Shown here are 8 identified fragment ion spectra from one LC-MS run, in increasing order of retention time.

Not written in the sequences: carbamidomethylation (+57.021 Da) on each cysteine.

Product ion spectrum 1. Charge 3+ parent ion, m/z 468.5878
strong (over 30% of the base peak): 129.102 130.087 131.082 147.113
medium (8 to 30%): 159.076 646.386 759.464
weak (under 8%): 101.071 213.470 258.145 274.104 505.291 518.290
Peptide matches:
- KSADDQITRLEK (0.90)
PTMs: none | Chemical formula: C58H102N18O22 | Bond coverage: 3 of 11
Labelled peaks:
- 147.113: y1
- 646.386: y5
- 759.464: y6
- 129.102: y1-H2O
- 130.087: y1-NH3
- 258.145: y2-H2O
- 274.104: int(SAD)
- 101.071: immonium Q

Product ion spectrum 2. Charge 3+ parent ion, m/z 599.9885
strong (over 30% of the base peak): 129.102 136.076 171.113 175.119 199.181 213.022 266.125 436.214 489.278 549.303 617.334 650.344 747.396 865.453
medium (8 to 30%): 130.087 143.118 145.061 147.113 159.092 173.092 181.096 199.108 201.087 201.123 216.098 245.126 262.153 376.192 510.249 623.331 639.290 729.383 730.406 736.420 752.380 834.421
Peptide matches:
- ILGAHMLEVSPTLSSSR (0.98)
PTMs: none | Chemical formula: C77H132N22O25S | Bond coverage: 10 of 16
Labelled peaks:
- 175.119: y1
- 262.153: y2
- 436.214: y4
- 549.303: y5
- 650.344: y6
- 747.396: y7
- 834.421: y8
- 623.331: b6
- 736.420: b7
- 865.453: b8
- 245.126: y2-NH3
- 729.383: y7-H2O
- 199.181: a2
- 143.118: int(LG-CO)
- 171.113: int(LG)
- 181.096: int(PT-H2O)
- 199.108: int(PT)
- 201.123: int(LS)
- 266.125: int(GAH)

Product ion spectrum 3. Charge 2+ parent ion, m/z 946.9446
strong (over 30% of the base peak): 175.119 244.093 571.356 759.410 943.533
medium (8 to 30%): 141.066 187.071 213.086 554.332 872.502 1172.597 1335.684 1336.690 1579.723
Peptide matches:
- ADGADQYNDALGMPTVVR (0.99)
PTMs: none | Chemical formula: C79H125N23O29S | Bond coverage: 9 of 17
Labelled peaks:
- 175.119: y1
- 571.356: y5
- 759.410: y7
- 872.502: y8
- 943.533: y9
- 1172.597: y11
- 1335.684: y12
- 187.071: b2
- 244.093: b3
- 554.332: y5-NH3
- 1336.690: y12 isotope

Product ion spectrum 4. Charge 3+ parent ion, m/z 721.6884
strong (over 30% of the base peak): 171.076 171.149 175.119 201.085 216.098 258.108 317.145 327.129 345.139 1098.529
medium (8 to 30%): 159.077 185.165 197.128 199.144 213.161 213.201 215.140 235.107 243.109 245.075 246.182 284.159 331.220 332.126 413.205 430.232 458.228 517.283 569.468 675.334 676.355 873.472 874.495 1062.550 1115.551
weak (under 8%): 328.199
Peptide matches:
- SGAEIVAADFSPGMIAEGERR (0.90)
PTMs: none | Chemical formula: C91H147N27O32S | Bond coverage: 8 of 20
Labelled peaks:
- 175.119: y1
- 331.220: y2
- 517.283: y4
- 1115.551: y10
- 675.334: y12++
- 216.098: b3
- 345.139: b4
- 458.228: b5
- 1098.529: y10-NH3
- 327.129: b4-H2O
- 317.145: a4
- 430.232: a5
- 185.165: int(IV-CO)
- 201.085: int(AE)
- 213.161: int(IV)
- 235.107: int(FS)
- 258.108: int(GAE)

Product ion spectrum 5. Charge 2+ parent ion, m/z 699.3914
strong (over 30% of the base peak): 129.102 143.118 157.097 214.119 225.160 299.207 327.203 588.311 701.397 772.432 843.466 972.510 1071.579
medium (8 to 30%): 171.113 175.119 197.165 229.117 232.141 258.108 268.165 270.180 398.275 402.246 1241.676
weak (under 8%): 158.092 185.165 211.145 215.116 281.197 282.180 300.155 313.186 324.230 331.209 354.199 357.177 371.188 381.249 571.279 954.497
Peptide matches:
- GVGLVEAALGEAVGR (0.99)
PTMs: none | Chemical formula: C60H104N18O20 | Bond coverage: 12 of 14
Labelled peaks:
- 175.119: y1
- 232.141: y2
- 331.209: y3
- 402.246: y4
- 588.311: y6
- 701.397: y7
- 772.432: y8
- 843.466: y9
- 972.510: y10
- 1071.579: y11
- 1241.676: y13
- 157.097: b2
- 214.119: b3
- 327.203: b4
- 158.092: y1-NH3
- 215.116: y2-NH3
- 571.279: y6-NH3
- 954.497: y10-H2O
- 129.102: a2
- 299.207: a4
- 143.118: int(GL-CO)
- 171.113: int(GL)
- 229.117: int(VE)
- 258.108: int(GEA)
- 270.180: int(VGL)
- 300.155: int(VEA)
- 313.186: int(AALG)
- 357.177: int(GEAV)

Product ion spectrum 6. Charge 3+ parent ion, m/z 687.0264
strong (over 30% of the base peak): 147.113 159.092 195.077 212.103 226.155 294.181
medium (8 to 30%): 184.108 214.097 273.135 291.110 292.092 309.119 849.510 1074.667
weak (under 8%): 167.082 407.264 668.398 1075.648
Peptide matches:
- NPNWWGETPKLETVLFK (0.90)
PTMs: none | Chemical formula: C98H143N23O26 | Bond coverage: 5 of 16
Labelled peaks:
- 147.113: y1
- 294.181: y2
- 407.264: y3
- 849.510: y7
- 212.103: b2
- 195.077: b2-NH3
- 309.119: b3-NH3
- 184.108: a2
- 226.155: int(PK)
- 668.398: int(PKLETV)
- 159.092: immonium W

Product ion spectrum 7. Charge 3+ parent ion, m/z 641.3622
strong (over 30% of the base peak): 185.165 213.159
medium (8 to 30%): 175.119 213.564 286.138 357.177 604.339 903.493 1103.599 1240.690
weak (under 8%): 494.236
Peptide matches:
- LVIGDALHSLGELGTSALR (0.90)
PTMs: none | Chemical formula: C84H144N24O27 | Bond coverage: 5 of 18
Labelled peaks:
- 175.119: y1
- 604.339: y6
- 903.493: y9
- 1103.599: y11
- 213.159: b2
- 185.165: a2
- 286.138: int(IGD)
- 357.177: int(IGDA)

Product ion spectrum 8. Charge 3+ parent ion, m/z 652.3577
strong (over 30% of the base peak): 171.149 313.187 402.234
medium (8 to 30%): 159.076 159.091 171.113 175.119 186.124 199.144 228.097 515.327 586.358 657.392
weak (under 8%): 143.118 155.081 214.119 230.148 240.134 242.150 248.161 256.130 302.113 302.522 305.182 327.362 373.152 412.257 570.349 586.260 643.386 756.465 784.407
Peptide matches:
- VVNVWDAVSASAVAALPGTK (0.99)
PTMs: none | Chemical formula: C88H143N23O27 | Bond coverage: 11 of 19
Labelled peaks:
- 248.161: y2
- 305.182: y3
- 402.234: y4
- 515.327: y5
- 586.358: y6
- 657.392: y7
- 756.465: y8
- 199.144: b2
- 313.187: b3
- 412.257: b4
- 784.407: b7
- 230.148: y2-H2O
- 171.149: a2
- 143.118: int(AV-CO)
- 155.081: int(PG)
- 159.076: int(SA)
- 171.113: int(AV)
- 186.124: int(VN-CO)
- 214.119: int(VN)
- 242.150: int(AVA)
- 256.130: int(PGT)
- 302.113: int(WD)
- 373.152: int(WDA)
- 159.091: immonium W

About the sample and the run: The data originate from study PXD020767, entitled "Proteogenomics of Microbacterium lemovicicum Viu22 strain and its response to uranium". The sample was sourced from Microbacterium sp. LEw-1055. The sample: strain: Viu22. Enzyme used for proteolysis: trypsin. Acquisition was done on Q Exactive HF.